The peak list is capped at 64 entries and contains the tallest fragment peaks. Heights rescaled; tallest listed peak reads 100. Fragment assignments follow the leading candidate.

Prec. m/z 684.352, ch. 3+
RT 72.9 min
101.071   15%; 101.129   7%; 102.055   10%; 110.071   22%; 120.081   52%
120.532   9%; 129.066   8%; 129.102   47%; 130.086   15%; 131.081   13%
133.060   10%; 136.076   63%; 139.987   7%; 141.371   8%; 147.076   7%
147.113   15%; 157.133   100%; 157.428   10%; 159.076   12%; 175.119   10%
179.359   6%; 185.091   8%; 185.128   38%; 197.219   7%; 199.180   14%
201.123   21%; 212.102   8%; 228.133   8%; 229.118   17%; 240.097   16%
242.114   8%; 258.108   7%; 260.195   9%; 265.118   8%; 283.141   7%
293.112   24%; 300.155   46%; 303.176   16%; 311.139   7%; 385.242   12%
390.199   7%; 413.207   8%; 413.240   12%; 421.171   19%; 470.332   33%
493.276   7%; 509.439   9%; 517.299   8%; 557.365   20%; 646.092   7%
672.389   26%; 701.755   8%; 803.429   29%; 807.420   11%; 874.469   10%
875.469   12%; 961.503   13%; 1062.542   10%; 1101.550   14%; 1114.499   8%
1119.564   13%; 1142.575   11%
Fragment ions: 101.07 is immonium Q | 102.06 is immonium E | 129.10 is y1-H2O | 130.09 is y1-NH3 | 131.08 is internal GT-CO | 136.08 is immonium Y | 147.11 is y1 | 157.13 is a2 | 159.08 is internal GT | 185.09 is internal SP | 185.13 is b2 | 201.12 is internal ID-CO | 228.13 is internal QV | 229.12 is internal ID | 240.10 is internal EQ-H2O | 258.11 is internal EQ | 260.20 is y2 | 265.12 is internal YE-CO | 293.11 is internal YE | 300.16 is b3 | 385.24 is a4 | 413.24 is b4 | 421.17 is internal YEQ | 470.33 is y4 | 557.37 is y5 | 672.39 is y6 | 803.43 is y7 | 874.47 is y8 | 961.50 is y9 | 1062.54 is y10 | 1101.55 is y11-H2O | 1119.56 is y11
Proposed sequence: AIDIYEQVGTSAMDSPLLK [very strong]
Formula: C90H147N21O31S; Intensity explained: 69%; Backbone bonds with an ion: 13 of 18; Source protein: Alpha-soluble NSF attachment protein (Napa, Q9DB05); Neutral mass: 2050.034 Da; Order not fixed by the main ion series: A1-I2, Y5-V8, P16-L17

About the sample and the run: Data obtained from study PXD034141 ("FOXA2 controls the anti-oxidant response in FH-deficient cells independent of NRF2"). The sample analysed here came from Mus musculus. Experimental condition: strain: Fh1-/- clone 1 cell line; material: cells; genotype: Fh1 knockout; time: 48 hours culture; extract: RIME immunoprecipitation, on-bead tryptic digest. The peptides result from digestion with trypsin. Fragment spectra were generated by HCD and measured on Q Exactive HF.